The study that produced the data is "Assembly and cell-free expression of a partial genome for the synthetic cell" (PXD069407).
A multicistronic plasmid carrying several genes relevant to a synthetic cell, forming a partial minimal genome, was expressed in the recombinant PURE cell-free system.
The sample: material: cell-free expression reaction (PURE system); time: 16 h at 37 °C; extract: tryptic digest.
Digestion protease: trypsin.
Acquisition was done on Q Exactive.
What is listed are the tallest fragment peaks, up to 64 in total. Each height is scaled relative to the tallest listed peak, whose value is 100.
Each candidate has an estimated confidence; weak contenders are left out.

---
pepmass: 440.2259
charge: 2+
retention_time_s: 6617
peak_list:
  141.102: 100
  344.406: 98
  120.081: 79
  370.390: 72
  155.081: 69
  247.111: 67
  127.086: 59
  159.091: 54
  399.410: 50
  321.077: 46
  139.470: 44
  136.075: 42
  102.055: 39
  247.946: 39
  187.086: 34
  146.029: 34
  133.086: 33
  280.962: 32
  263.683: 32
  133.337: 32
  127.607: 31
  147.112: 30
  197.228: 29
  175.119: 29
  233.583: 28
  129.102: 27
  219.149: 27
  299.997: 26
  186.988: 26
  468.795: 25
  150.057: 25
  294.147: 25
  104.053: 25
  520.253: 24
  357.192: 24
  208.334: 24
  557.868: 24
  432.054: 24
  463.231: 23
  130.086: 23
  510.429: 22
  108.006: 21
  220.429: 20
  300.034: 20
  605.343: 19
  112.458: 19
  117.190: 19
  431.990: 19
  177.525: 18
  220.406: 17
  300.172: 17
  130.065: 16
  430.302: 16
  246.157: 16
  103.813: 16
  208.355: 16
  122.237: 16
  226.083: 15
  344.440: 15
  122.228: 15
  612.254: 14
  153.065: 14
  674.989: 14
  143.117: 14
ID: no confident match
Precursor neutral mass: 878.437 Da